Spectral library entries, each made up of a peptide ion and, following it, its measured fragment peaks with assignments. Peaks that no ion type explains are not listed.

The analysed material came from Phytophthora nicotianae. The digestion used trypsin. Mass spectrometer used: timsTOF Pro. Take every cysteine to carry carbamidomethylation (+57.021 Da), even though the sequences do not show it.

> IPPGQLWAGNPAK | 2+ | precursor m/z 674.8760
(493.281 13) b_5
(557.312 31) y_6
(653.342 11) internal-PGQLWA
(666.352 21) precursor-17^2
(743.388 25) y_7
(792.434 12) b_7
(856.470 25) y_8
(1041.557 15) y_10
(1138.609 318) y_11
(1235.643 999) y_12
(1348.738 490) precursor
Confidence in the match: 0.99

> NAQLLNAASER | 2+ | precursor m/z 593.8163
(314.145 111) b_3
(391.196 99) y_3
(427.234 183) b_4
(462.239 79) y_4
(523.288 63) b_5-17
(533.271 159) y_5
(540.304 133) b_5
(629.302 46) y_6-18
(630.292 83) y_6-17
(647.312 999) y_6
(708.376 63) b_7-17
(725.386 36) b_7
(743.366 35) y_7-17
(760.400 874) y_7
(855.466 51) y_8-18
(873.485 678) y_8
(984.522 105) y_9-17
(1001.548 285) y_9
Confidence in the match: 0.99